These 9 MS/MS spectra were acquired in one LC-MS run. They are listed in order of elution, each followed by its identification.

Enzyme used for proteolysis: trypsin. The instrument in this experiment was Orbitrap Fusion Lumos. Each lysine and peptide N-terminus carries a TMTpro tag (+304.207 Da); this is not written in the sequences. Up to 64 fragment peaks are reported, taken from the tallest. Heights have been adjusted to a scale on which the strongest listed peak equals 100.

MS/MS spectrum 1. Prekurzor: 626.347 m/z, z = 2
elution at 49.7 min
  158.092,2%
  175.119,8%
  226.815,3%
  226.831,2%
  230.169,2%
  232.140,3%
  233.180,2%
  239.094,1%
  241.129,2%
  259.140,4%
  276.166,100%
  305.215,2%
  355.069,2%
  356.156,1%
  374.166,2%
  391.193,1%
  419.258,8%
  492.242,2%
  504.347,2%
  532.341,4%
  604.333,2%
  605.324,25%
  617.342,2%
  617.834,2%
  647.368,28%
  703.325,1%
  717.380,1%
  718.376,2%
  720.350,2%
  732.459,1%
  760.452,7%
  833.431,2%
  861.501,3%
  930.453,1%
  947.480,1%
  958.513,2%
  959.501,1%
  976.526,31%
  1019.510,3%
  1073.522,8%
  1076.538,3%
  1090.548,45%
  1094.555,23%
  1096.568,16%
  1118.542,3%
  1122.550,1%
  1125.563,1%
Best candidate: NLDITDTR
Confidence in the match: 99%
Also possible: none
Formula: C46[13C]7H91N13[15N]2O19
Cleavages seen: 7 of 7
Ion assignments:
175.119	y1+
276.166	y2+
391.193	y3+
492.242	y4+
605.324	y5+
720.350	y6+
833.431	y7+
419.258	b1+
532.341	b2+
647.368	b3+
760.452	b4+
861.501	b5+
976.526	b6+
158.092	y1-NH3+
259.140	y2-NH3+
374.166	y3-NH3+
703.325	y6-NH3+
958.513	b6-H2O+
959.501	b6-NH3+
504.347	a2+
732.459	a4+
617.342	precursor-H2O++
617.834	precursor-NH3++
305.215	cleaved tag

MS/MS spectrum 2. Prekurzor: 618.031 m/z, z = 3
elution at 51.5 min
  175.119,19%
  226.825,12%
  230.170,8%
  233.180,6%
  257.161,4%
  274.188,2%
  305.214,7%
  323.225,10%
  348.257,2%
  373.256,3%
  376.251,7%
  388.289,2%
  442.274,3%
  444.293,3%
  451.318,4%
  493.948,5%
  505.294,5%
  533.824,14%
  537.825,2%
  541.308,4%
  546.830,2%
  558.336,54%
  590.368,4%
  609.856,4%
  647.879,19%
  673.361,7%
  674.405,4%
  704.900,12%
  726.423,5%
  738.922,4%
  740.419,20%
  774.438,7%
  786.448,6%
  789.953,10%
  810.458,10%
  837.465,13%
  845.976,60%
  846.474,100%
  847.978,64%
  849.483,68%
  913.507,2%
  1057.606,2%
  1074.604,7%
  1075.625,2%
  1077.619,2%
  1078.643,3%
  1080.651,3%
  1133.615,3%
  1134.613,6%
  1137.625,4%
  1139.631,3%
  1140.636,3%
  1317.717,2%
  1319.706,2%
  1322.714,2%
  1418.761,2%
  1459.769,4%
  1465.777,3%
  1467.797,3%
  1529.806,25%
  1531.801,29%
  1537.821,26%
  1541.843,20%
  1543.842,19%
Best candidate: AEEKIDNAVVR
Confidence in the match: 99%
Also possible: none
Formula: C68[13C]14H140N18[15N]4O25
Cleavages seen: 9 of 10
Ion assignments:
175.119	y1+
274.188	y2+
373.256	y3+
444.293	y4+
558.336	y5+
673.361	y6+
786.448	y7+
674.405	y9++
738.922	y10++
376.251	b1+
505.294	b2+
533.824	b4++
590.368	b5++
647.879	b6++
704.900	b7++
740.419	b8++
789.953	b9++
257.161	y2-NH3+
541.308	y5-NH3+
348.257	a1+
305.214	cleaved tag

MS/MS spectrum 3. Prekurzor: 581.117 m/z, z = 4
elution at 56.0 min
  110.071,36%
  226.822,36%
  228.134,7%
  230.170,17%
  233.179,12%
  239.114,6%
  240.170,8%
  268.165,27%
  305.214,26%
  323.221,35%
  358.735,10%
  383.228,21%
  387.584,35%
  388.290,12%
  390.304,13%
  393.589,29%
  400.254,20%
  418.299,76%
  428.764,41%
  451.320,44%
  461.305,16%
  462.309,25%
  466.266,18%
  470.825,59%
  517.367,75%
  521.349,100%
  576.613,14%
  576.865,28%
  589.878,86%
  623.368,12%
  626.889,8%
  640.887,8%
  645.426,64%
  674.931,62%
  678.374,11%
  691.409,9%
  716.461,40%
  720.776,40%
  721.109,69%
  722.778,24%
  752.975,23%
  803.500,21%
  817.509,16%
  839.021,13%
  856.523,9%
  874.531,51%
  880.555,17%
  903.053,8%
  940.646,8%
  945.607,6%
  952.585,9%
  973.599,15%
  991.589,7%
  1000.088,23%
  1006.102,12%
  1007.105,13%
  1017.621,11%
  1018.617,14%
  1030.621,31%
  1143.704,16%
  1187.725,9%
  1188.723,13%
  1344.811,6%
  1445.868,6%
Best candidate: IVQATGVGLHTGKK
Confidence in the match: 99%
Also possible: none
Formula: C86[13C]21H184N22[15N]6O27
Cleavages seen: 12 of 13
Ion assignments:
451.320	y1+
940.646	y3+
470.825	y3++
521.349	y4++
589.878	y5++
393.589	y5+++
674.931	y7++
752.975	y9++
803.500	y10++
839.021	y11++
903.053	y12++
952.585	y13++
418.299	b1+
517.367	b2+
645.426	b3+
716.461	b4+
817.509	b5+
874.531	b6+
973.599	b7+
1030.621	b8+
1143.704	b9+
640.887	b10++
691.409	b11++
462.309	y3-NH3++
856.523	b6-H2O+
390.304	a1+
945.607	a7+
576.613	precursor-H2O++++
576.865	precursor-NH3++++
228.134	internal VQ
239.114	internal HT
110.071	imm H
305.214	cleaved tag

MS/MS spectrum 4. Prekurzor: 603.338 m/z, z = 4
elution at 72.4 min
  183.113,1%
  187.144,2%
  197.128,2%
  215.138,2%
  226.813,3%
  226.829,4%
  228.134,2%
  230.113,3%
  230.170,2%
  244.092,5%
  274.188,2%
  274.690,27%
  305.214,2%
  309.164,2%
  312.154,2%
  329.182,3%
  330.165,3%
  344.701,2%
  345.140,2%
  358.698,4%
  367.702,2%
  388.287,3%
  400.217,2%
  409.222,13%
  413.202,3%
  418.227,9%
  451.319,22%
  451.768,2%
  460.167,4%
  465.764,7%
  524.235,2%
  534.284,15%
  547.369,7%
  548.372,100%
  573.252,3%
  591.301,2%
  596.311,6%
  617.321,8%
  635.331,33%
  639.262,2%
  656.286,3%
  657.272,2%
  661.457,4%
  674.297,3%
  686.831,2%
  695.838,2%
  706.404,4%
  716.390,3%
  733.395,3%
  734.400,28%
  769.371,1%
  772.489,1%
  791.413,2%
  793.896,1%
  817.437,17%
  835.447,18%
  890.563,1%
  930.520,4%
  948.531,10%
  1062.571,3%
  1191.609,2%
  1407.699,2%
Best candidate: GGDTVTLNETDLTQIPK
Confidence in the match: 99%
Also possible: none
Formula: C92[13C]14H178N22[15N]4O36
Cleavages seen: 12 of 16
Ion assignments:
451.319	y1+
548.372	y2+
274.690	y2++
661.457	y3+
890.563	y5+
534.284	b3+
635.331	b4+
734.400	b5+
835.447	b6+
948.531	b7+
1062.571	b8+
1191.609	b9+
1407.699	b11+
772.489	y4-NH3+
617.321	b4-H2O+
716.390	b5-H2O+
817.437	b6-H2O+
930.520	b7-H2O+
706.404	a5+
187.144	internal TL-CO
197.128	internal TL-H2O
215.138	internal TL
228.134	internal LN
230.113	internal TQ
244.092	internal NE
312.154	internal TDL-H2O
329.182	internal TLN
330.165	internal TDL
345.140	internal NET
460.167	internal NETD
305.214	cleaved tag

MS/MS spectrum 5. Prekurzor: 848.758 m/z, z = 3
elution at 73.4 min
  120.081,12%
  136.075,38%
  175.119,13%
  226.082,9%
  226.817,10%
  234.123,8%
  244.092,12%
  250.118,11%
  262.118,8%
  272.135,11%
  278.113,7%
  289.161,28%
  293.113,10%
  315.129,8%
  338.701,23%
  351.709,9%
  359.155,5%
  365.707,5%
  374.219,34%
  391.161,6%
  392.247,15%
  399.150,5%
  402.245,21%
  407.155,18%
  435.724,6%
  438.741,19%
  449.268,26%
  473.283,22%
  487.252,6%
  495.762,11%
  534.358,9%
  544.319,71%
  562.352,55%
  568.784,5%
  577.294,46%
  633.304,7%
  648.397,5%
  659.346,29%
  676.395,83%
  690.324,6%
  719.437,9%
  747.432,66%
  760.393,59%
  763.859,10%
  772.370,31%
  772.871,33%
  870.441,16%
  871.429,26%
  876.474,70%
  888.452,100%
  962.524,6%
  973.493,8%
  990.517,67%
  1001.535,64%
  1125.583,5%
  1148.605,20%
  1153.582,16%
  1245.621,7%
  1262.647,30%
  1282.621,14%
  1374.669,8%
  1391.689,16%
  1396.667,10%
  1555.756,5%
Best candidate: SGLNAENYENFIQTDAAINR
Confidence in the match: 99%
Also possible: none
Formula: C103[13C]7H171N29[15N]2O38
Cleavages seen: 19 of 19
Ion assignments:
175.119	y1+
289.161	y2+
402.245	y3+
473.283	y4+
544.319	y5+
659.346	y6+
760.393	y7+
888.452	y8+
1001.535	y9+
1148.605	y10+
1262.647	y11+
1391.689	y12+
392.247	b1+
449.268	b2+
562.352	b3+
676.395	b4+
747.432	b5+
876.474	b6+
990.517	b7+
1153.582	b8+
1282.621	b9+
1396.667	b10+
272.135	y2-NH3+
870.441	y8-H2O+
871.429	y8-NH3+
435.724	y8-H2O++
1245.621	y11-NH3+
1374.669	y12-NH3+
973.493	b7-NH3+
534.358	a3+
648.397	a4+
719.437	a5+
962.524	a7+
1125.583	a8+
226.082	internal EN-H2O
234.123	internal NF-CO
244.092	internal EN
250.118	internal NY-CO
262.118	internal NF
278.113	internal NY
293.113	internal YE
315.129	internal NAE
359.155	internal TDAA
391.161	internal ENF
407.155	internal ENY
120.081	imm F
136.075	imm Y

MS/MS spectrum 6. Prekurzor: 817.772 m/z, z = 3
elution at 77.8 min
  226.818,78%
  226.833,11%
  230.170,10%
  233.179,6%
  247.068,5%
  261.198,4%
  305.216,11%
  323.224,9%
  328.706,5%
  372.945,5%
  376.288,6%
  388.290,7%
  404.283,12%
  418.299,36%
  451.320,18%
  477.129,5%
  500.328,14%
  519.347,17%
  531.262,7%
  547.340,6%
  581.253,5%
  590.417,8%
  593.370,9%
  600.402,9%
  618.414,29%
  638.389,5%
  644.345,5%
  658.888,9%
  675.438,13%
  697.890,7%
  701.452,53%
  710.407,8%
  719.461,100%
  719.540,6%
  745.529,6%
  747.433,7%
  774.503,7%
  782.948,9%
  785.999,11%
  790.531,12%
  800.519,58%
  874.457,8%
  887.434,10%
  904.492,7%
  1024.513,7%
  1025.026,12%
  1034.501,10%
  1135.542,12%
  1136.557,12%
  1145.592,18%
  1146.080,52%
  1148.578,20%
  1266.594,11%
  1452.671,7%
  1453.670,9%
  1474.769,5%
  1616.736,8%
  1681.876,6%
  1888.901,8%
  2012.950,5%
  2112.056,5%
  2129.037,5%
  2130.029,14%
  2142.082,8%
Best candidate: VKYWMTFNEINNQR
Confidence in the match: 90%
Also possible: none
Formula: C99[13C]14H173N25[15N]4O29S
Cleavages seen: 8 of 13
Ion assignments:
531.262	y4+
644.345	y5+
887.434	y7+
1034.501	y8+
1135.542	y9+
1266.594	y10+
1452.671	y11+
1024.513	y13++
404.283	b1+
500.328	b3++
593.370	b4++
658.888	b5++
782.948	b7++
904.492	b9++
376.288	a1+
305.216	cleaved tag
1453.670	y11+ M+1

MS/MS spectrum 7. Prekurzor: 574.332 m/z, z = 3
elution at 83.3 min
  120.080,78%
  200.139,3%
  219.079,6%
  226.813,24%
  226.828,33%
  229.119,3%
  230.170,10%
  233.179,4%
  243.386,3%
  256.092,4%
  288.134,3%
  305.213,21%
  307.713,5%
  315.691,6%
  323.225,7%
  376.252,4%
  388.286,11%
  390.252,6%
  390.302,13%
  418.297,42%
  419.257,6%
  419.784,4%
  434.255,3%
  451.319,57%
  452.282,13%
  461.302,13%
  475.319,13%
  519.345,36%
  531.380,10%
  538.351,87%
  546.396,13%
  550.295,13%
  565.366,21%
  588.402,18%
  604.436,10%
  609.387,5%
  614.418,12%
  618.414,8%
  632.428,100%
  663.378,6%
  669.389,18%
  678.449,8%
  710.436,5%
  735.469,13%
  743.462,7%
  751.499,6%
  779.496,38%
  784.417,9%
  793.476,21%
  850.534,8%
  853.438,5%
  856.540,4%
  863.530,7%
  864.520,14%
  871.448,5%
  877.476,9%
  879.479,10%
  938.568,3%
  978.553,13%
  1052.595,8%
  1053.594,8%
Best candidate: LTLFASDMSK
Confidence in the match: 99%
Also possible: none
Formula: C65[13C]14H131N13[15N]4O22S
Cleavages seen: 9 of 9
Ion assignments:
451.319	y1+
538.351	y2+
669.389	y3+
784.417	y4+
871.448	y5+
418.297	b1+
519.345	b2+
632.428	b3+
779.496	b4+
850.534	b5+
1052.595	b7+
853.438	y5-H2O+
614.418	b3-H2O+
390.302	a1+
604.436	a3+
751.499	a4+
219.079	internal MS
120.080	imm F
305.213	cleaved tag
1053.594	b7+ M+1

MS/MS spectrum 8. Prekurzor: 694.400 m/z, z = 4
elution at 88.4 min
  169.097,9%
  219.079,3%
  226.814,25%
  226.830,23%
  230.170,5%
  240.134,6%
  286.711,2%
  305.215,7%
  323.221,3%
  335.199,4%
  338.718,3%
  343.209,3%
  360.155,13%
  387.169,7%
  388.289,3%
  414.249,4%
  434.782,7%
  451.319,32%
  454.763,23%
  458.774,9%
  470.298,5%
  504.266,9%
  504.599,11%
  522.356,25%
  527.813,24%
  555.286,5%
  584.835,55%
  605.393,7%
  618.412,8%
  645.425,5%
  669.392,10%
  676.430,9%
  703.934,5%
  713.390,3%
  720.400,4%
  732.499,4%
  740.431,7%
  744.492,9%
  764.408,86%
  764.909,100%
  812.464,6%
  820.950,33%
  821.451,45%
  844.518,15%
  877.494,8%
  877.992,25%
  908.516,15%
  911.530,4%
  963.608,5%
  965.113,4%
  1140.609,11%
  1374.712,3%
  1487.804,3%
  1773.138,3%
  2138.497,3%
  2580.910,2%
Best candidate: MKADNPFDLLLPAAM[Oxidation]AK
Confidence in the match: 99%
Also possible: none
Formula: C107[13C]21H211N23[15N]6O33S2
Cleavages seen: 12 of 16
Ion assignments:
451.319	y1+
522.356	y2+
669.392	y3+
335.199	y3++
740.431	y4+
908.516	y6+
454.763	y6++
434.782	b2++
470.298	b3++
527.813	b4++
584.835	b5++
764.408	b8++
820.950	b9++
877.494	b10++
605.393	y3-CH4SO+
676.430	y4-CH4SO+
844.518	y6-CH4SO+
169.097	internal PA
219.079	internal AM[Oxidation]
240.134	internal PAA
360.155	internal PFD
387.169	internal PAAM[Oxidation]
305.215	cleaved tag
764.909	b8++ M+1
821.451	b9++ M+1
Further peaks fit a co-eluting peptide: NILVVVPSHVFGEVLR [z=3] - b3+ 645.425, y6+ 720.400, b4+ 744.492, y10+ 1140.609

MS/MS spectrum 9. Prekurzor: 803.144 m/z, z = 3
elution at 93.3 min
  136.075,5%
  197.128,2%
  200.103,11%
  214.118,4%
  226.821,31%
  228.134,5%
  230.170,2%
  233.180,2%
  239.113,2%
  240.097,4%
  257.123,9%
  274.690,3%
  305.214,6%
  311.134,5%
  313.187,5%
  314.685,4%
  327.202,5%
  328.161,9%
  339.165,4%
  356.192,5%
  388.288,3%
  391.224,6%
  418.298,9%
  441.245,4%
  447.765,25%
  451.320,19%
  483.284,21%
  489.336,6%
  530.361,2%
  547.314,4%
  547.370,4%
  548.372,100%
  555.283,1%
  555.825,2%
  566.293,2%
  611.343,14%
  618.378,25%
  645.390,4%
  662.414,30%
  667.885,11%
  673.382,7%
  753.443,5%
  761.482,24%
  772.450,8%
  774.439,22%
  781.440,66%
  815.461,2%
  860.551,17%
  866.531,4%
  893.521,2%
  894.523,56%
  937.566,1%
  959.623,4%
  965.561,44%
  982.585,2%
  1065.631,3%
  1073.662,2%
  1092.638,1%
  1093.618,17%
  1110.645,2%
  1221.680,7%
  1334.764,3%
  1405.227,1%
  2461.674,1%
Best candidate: LAEYIAQQLNVVVNPK
Confidence in the match: 99%
Also possible: none
Formula: C98[13C]14H185N23[15N]4O30
Cleavages seen: 15 of 15
Ion assignments:
451.320	y1+
548.372	y2+
274.690	y2++
662.414	y3+
761.482	y4+
860.551	y5+
959.623	y6+
1073.662	y7+
418.298	b1+
489.336	b2+
618.378	b3+
781.440	b4+
894.523	b5+
965.561	b6+
1093.618	b7+
1221.680	b8+
1334.764	b9+
530.361	y2-H2O+
645.390	y3-NH3+
753.443	a4+
866.531	a5+
937.566	a6+
1065.631	a7+
200.103	internal AQ
214.118	internal NV
228.134	internal LN
257.123	internal QQ
313.187	internal IAQ
327.202	internal LNV
328.161	internal AQQ
356.192	internal QLN
441.245	internal IAQQ
136.075	imm Y
305.214	cleaved tag